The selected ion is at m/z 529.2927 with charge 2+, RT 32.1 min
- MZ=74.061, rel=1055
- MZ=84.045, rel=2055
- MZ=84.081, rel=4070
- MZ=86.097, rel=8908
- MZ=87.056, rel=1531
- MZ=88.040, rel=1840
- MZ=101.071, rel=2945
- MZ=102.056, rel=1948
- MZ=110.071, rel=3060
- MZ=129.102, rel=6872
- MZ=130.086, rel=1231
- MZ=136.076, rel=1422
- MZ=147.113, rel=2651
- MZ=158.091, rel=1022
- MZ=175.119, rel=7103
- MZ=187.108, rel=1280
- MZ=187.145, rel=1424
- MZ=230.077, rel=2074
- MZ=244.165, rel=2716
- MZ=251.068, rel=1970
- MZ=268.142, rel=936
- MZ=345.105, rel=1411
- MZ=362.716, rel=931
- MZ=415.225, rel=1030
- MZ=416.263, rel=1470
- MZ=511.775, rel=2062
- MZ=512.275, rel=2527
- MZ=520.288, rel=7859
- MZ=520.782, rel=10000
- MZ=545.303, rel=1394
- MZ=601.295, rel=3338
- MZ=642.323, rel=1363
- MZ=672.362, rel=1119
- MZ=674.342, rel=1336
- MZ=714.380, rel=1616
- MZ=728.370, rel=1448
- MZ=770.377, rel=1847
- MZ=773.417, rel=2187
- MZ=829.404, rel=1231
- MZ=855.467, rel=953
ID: QRVEEQLR (confidence 0.99)
Mods: none | Theoretical neutral mass: 1056.5676 Da | Intensity explained: 51% | Backbone bonds with an ion: 6 of 7 | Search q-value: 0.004 | Organism: Homo sapiens | Precursor neutral mass: 1056.571 Da | Order taken from the database: Q1-R2
Fragment assignments:
84.045 imm E-18
86.097 imm L/I
101.071 a1
102.056 imm E
158.091 y1-17
175.119 y1
268.142 b2-17
416.263 y3
520.288 precursor-18^2
520.782 precursor-17^2
545.303 y4
642.323 b5
674.342 y5
770.377 b6
773.417 y6

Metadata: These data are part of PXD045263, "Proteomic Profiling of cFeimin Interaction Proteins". Organism: Homo sapiens. Conditions of this sample: strain: HSkMC; material: skeletal muscle cells; genotype: overexpression of Flag-tagged cFeimin; treatment: adenoviral infection; bait Flag-cFeimin; time: 48 h differentiation; extract: anti-Flag (DYKDDDK) agarose pull-down; fraction: gel region 75-150 kDa. The digest was prepared with trypsin. MS/MS on Orbitrap Fusion, fragmentation by HCD.